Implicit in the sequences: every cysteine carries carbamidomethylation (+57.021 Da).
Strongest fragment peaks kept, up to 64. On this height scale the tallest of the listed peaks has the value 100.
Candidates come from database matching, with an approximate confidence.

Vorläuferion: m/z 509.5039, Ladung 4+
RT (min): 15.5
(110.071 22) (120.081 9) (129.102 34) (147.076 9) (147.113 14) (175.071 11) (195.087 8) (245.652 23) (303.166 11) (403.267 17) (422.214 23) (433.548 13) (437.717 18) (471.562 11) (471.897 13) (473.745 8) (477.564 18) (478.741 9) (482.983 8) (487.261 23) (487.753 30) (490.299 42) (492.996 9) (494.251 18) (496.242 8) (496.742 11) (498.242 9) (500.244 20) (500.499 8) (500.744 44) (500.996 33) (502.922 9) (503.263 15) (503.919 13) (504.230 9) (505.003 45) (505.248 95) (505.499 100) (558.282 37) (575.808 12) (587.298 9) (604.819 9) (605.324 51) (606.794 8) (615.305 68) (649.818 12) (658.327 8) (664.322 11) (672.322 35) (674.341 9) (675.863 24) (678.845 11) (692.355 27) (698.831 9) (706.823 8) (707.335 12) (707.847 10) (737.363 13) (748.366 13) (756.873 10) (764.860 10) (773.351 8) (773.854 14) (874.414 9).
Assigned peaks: 147.113 y1, 403.267 y4, 490.299 y5, 245.652 y5(2+), 605.324 y6, 303.166 y6(2+), 692.355 y7, 649.818 y12(2+), 433.548 y12(3+), 707.335 y13(2+), 471.897 y13(3+), 756.873 y14(2+), 195.087 b2, 422.214 b4, 737.363 b7, 874.414 b8, 437.717 b8(2+), 494.251 b9(2+), 558.282 b10(2+), 615.305 b11(2+), 672.322 b12(2+), 477.564 b13(3+), 773.351 b14(2+), 129.102 y1-H2O, 674.341 y7-H2O, 698.831 y13-NH3(2+), 748.366 y14-NH3(2+), 606.794 b11-NH3(2+), 505.003 precursor-H2O(4+), 505.248 precursor-NH3(4+), 110.071 Imm-H, 505.499 precursor-NH3(4+) iso1, 773.854 b14(2+) iso1
Suggested sequence: HGNLTVDHIQNNSDSGAKK (0.99)
Formula: C83H135N29O31; Monoisotopic mass: 2033.9879 Da; Precursor error: -0.7 ppm; Bond coverage: 14 of 18; Observed mass: 2033.986 Da; Residues the ladder does not order: H1-G2, N3-L4, G16-K18

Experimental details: Sample conditions: run type: standard. Fragmentation type: HCD. Material: synthetic peptides.